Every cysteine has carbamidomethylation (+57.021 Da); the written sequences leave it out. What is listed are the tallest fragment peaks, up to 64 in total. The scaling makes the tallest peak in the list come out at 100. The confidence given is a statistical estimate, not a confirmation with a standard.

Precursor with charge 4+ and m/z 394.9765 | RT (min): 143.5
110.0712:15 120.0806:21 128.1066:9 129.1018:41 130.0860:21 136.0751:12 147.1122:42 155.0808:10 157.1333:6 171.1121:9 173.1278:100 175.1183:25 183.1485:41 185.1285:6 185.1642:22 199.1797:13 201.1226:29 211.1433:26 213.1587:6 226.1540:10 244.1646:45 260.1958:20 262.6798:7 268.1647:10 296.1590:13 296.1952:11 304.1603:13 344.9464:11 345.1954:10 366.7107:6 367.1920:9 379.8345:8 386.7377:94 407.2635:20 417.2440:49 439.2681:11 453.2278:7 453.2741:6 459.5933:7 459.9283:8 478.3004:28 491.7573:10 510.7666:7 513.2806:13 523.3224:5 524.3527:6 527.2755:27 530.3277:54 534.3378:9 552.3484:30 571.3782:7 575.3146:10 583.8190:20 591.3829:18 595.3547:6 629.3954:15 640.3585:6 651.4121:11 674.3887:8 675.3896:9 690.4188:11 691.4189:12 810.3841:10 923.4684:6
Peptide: SIPLIASYHTHLPK
Certainty: 99%
Mods: none | Monoisotopic mass: 1575.8773 Da | Explained intensity: 36% | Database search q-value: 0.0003
Interpreted peaks:
imm(H) 110.0712
y1-H2O 129.1018
y1-NH3 130.0860
imm(Y) 136.0751
y1 147.1122
a2 173.1278
b2 201.1226
y2-H2O 226.1540
y2 244.1646
y12^4 344.9464
y12^4 isotope 345.1954
y6^2 366.7107
y12^3 459.5933
y12^3 isotope 459.9283
y8^2 491.7573
y9^2 527.2755
y10^2 583.8190
y5 595.3547
y11^2 640.3585

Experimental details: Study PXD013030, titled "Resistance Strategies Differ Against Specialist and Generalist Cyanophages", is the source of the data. Sample conditions: organism: Synechococcus; treatment: cyanophage infection. Peptides were generated by digestion with trypsin. MS/MS on Q Exactive, fragmentation by HCD.